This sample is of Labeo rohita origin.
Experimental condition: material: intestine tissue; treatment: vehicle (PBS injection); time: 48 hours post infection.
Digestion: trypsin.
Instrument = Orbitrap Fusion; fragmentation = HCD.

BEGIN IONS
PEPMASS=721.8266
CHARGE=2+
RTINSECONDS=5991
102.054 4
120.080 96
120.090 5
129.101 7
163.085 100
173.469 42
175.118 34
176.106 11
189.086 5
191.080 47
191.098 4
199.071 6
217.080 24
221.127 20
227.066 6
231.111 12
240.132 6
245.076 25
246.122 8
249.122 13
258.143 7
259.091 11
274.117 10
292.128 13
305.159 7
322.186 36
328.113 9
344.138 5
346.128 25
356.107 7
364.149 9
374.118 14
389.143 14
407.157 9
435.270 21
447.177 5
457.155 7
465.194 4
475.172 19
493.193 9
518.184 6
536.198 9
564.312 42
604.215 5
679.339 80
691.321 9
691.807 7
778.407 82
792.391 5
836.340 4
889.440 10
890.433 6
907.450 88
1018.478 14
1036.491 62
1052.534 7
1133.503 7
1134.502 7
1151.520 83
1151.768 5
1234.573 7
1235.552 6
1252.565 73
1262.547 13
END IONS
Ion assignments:
- y1, 175.118
- y2, 322.186
- y3, 435.270
- y4, 564.312
- y5, 679.339
- y6, 778.407
- y7, 907.450
- y8, 1036.491
- y9, 1151.520
- y10, 1252.565
- b1, 191.080
- b2, 292.128
- b3, 407.157
- b4, 536.198
- y2-NH3, 305.159
- y7-H2O, 889.440
- y8-H2O, 1018.478
- y9-H2O, 1133.503
- y9-NH3, 1134.502
- b2-H2O, 274.117
- b3-H2O, 389.143
- b4-H2O, 518.184
- a1, 163.085
- int TD-CO, 189.086
- int TD-H2O, 199.071
- int TD, 217.080
- int DE-H2O, 227.066
- int DE, 245.076
- int EE, 259.091
- int DEE-H2O, 356.107
- int DEE, 374.118
- immonium E, 102.054
- immonium F, 120.080
Putative peptide: [+43.0058]-FTDEEVDELFR
Match confidence: very likely
Modifications: carbamylation on the N-terminus
Chemical formula: C63H91N15O24
Calculated mass: 1441.6361 Da
Precursor error: +1.7 ppm
Explained intensity: 78%
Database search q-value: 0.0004
Observed mass: 1441.639 Da
Residues whose order the peaks leave open: none